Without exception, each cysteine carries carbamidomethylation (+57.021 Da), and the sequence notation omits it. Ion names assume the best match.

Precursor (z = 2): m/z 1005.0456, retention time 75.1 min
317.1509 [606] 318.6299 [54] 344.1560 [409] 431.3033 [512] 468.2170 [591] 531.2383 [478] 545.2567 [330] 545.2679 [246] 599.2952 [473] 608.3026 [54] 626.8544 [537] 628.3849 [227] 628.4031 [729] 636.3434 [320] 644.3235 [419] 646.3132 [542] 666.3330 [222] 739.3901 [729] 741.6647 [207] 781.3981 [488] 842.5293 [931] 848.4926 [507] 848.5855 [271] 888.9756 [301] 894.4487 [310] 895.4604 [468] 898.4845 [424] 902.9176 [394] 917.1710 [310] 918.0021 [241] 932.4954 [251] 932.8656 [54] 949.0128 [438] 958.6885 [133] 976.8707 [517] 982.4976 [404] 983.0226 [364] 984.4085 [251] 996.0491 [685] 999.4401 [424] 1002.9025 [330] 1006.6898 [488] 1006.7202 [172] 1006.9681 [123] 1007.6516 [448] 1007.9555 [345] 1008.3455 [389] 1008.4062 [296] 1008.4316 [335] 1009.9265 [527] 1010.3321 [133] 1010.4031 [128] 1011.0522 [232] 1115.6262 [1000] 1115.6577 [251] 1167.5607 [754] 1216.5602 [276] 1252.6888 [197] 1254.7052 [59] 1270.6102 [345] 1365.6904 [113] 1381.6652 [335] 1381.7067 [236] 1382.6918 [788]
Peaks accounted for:
m/z 628.4031: y6
m/z 842.5293: y8
m/z 1115.6577: y10
m/z 1252.6888: y11
m/z 626.8544: y11 2+
m/z 545.2567: b5
m/z 644.3235: b6
m/z 1167.5607: b10
m/z 1381.7067: b12
m/z 888.9756: y16-H2O 2+
m/z 739.3901: b7-H2O
m/z 781.3981: b14-H2O 2+
m/z 996.0491: precursor-H2O 2+
Candidates:
1. ITSQDVLHSWTIPTLGLK [50%]

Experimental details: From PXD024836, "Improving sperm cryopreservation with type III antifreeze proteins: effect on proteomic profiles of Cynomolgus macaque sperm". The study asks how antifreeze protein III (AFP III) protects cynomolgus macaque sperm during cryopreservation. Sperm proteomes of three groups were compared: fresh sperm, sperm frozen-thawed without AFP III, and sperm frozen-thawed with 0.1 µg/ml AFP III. Conditions of this sample: organism: Macaca fascicularis; material: sperm. The proteins had been digested by trypsin. Source instrument: timsTOF Pro.